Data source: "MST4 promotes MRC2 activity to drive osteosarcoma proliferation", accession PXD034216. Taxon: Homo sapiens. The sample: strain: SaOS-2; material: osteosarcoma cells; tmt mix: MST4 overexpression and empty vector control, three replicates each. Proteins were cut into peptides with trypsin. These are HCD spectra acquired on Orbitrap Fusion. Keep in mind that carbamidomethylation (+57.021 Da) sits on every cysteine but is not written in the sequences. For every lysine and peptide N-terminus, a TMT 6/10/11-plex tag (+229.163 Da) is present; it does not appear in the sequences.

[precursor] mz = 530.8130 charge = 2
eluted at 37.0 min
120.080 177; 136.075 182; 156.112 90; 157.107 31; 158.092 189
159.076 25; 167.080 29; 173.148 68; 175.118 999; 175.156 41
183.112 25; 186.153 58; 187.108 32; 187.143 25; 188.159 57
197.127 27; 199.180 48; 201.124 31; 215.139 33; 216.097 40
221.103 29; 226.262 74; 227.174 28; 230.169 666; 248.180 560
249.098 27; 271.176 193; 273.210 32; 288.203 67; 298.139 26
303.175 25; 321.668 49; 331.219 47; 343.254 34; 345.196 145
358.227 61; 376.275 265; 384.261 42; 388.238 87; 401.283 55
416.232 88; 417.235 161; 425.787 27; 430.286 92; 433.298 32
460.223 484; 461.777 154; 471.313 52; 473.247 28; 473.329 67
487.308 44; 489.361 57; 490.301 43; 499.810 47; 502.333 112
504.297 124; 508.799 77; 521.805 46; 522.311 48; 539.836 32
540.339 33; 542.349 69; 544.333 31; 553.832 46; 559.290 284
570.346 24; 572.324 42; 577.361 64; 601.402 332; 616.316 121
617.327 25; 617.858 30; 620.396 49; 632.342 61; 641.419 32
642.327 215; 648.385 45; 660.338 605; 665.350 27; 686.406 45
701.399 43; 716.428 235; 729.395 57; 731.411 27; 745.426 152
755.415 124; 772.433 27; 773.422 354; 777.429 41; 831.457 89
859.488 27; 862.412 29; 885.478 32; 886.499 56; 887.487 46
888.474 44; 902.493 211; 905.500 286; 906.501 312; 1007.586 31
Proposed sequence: DDVTLLR [0.99]
PTMs: only the fixed ones
Formula: C43[13C]4H82N11[15N]O15
Explained intensity: 52%
Bonds covered: 6 of 6
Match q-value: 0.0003
Protein: Early endosome antigen 1 (EEA1, Q15075)
Protein positions: 83-89
Residues whose order the peaks leave open: none
Ion assignments:
- y1, 175.118
- intact tag, 230.169
- b4, 660.338
- b2, 460.223
- b5, 773.422
- y5, 601.402
- b3, 559.290
- y6, 716.428
- b4-H2O, 642.327
- y2-NH3, 271.176
- y1-NH3, 158.092
- a5, 745.426
- b1, 345.196
- b5-H2O, 755.415
- y4, 502.333
- y2, 288.203
- a4, 632.342
- b6, 886.499
- y3, 401.283
- p-H2O++ isotope, 522.311
- internal LL-CO, 199.180
- p-H2O++, 521.805
- y3-NH3, 384.261
- internal TL, 215.139
- y1-H2O, 157.107
- internal VT, 201.124
- internal LL, 227.174
- internal TL-H2O, 197.127
- internal TL-CO, 187.143
- internal VT-H2O, 183.112